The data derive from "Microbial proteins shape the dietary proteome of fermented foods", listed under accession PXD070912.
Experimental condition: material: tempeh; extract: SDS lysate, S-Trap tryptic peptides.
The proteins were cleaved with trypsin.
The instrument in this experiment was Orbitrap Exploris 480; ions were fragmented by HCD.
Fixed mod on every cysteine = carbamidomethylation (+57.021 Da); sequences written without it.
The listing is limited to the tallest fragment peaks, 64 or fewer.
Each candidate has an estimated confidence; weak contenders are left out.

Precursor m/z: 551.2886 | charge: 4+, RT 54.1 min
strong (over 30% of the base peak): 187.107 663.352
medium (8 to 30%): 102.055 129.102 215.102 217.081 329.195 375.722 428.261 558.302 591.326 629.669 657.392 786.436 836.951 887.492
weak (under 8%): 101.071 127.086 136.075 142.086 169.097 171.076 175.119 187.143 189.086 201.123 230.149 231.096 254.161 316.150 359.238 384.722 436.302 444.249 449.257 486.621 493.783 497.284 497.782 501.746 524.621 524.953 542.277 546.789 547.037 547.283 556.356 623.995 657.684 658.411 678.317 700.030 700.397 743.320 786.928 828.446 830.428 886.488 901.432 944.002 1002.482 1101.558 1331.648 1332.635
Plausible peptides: {"DVTDVTGDRGVTVTETKVPGR": "99%"}
Mods: none; Elemental formula: C91H156N28O35; Calculated mass: 2201.1288 Da; Precursor error: -1.6 ppm; Backbone bonds with an ion: 12 of 20; Neutral mass: 2201.125 Da; Order not shown by the fragments: D1-V2, G7-D8, R9-T12, T14-T16, P19-G20
Fragment assignments:
175.119	y(1)
329.195	y(3)
428.261	y(4)
556.356	y(5)
887.492	y(8)
444.249	y(8) 2+
493.783	y(9) 2+
700.397	y(13) 2+
524.621	y(15) 3+
836.951	y(16) 2+
558.302	y(16) 3+
886.488	y(17) 2+
591.326	y(17) 3+
944.002	y(18) 2+
629.669	y(18) 3+
663.352	y(19) 3+
215.102	b(2)
316.150	b(3)
384.722	y(7)-H2O 2+
828.446	y(16)-NH3 2+
187.107	a(2)
546.789	precursor-H2O 4+
547.037	precursor-NH3 4+
189.086	TD-CO internal
201.123	VT internal
217.081	TD internal
230.149	TK internal
231.096	TE internal
102.055	imm. E
524.953	y(15) 3+ iso1
547.283	precursor-NH3 4+ iso1